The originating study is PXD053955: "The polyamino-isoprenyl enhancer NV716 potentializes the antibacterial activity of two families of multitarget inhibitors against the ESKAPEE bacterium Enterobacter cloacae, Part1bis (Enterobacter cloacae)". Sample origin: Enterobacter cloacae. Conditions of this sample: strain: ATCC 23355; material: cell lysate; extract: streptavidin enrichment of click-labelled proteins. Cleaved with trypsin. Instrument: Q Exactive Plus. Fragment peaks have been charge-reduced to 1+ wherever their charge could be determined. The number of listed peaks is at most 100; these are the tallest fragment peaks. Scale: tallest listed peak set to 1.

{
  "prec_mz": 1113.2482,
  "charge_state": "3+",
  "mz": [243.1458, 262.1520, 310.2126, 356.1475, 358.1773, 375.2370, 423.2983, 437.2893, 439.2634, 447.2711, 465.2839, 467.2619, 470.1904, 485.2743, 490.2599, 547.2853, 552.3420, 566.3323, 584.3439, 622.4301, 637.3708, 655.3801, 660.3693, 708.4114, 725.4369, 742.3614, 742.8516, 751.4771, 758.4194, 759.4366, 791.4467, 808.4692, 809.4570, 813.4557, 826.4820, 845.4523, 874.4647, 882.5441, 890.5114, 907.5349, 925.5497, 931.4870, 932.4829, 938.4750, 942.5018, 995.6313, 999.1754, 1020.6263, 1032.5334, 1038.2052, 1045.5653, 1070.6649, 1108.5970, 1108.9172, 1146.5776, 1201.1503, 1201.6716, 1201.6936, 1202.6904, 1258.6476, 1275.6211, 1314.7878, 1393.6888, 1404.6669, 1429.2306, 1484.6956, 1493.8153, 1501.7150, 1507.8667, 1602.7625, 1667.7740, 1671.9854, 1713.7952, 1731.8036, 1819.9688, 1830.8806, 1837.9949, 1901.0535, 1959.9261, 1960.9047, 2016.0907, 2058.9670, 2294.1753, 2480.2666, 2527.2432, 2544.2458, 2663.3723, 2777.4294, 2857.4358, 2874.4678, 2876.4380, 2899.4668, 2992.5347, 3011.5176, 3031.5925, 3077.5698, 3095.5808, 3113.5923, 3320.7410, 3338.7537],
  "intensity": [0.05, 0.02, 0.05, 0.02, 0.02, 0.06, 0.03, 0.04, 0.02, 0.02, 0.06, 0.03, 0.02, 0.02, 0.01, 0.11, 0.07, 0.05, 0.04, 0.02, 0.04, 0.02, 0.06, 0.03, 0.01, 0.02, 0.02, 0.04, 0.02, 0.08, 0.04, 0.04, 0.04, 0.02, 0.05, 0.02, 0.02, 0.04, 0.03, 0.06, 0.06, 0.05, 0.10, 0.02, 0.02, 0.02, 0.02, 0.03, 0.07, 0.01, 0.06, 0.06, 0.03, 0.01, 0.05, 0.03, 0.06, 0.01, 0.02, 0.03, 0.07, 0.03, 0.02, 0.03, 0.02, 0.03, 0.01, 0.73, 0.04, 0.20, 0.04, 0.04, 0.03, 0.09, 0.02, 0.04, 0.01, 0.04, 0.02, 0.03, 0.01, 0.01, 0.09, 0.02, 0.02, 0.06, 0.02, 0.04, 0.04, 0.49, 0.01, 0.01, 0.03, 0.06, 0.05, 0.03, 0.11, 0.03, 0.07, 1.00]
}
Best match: AK(+43.01)PVLLEPIM(+15.99)KVEVETPEENTGDVIGDLSR
Estimated probability: 90%
PTMs: carbamylation on K2 and oxidation on M10 | Molecular formula: C144H241N37O51S | Calculated mass: 3336.7123 Da | Mass error: +3.1 ppm | Matched intensity: 41% | Precursor neutral mass: 3336.723 Da | Order not shown by the fragments: A1-K2, P3-V4, L6-E7, P8-K11, S29-R30
Annotated peaks:
| m/z | ion |
|---|---|
| 1501.72 | y14 |
| 1602.76 | y15 |
| 547.29 | y5 |
| 3095.58 | y28 |
| 1731.80 | y16 |
| 759.44 | y7 |
| 552.34 | internal-PVLLE |
| 1032.53 | y10 |
| 1275.62 | y12 |
| 2544.25 | y23 |
| 375.24 | y3 |
| 660.37 | y6 |
| 931.49 | y9 |
| 243.15 | b2 |
| 3031.59 | y28-CH4SO |
| 1146.58 | y11 |
| 310.21 | internal-PVL |
| 1830.88 | y17 |
| 1507.87 | b13 |
| 1484.70 | y14-NH3 |
| 1713.80 | y16-H2O |
| 1404.67 | y13 |
| 3077.57 | y28-H2O |
| 423.30 | internal-PVLL |
| 742.85 | y14-NH3++ |
| 742.36 | y14-H2O++ |
| 874.46 | y8 |
| 1959.93 | y18 |
| 2480.27 | y23-CH4SO |
| 262.15 | y2 |
| 470.19 | internal-PEEN |
| 439.26 | b4 |
| 358.18 | internal-PIM(+15.99) |
| 1393.69 | y25++ |
| 2527.24 | y23-NH3 |
| 356.15 | internal-PEE |
| 2899.47 | y26 |
| 2058.97 | y19 |
| 490.26 | y4 |